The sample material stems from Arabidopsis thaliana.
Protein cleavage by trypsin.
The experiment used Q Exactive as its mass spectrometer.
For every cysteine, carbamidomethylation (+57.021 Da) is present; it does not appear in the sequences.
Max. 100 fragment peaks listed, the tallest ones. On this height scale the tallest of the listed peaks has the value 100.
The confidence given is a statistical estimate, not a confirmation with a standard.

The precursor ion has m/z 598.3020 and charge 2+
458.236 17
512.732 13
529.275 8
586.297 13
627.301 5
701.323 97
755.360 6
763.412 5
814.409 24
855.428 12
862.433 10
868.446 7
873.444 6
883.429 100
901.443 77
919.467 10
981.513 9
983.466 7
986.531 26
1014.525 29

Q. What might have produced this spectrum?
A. RSVDAGDLSLY, 99%

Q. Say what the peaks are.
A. 883.43 -> b9-H2O | 701.32 -> b7 | 901.44 -> b9 | 1014.53 -> b10 | 986.53 -> a10 | 814.41 -> b8 | 458.24 -> b4 | 586.30 -> b6 | 529.28 -> b5 | 873.44 -> a9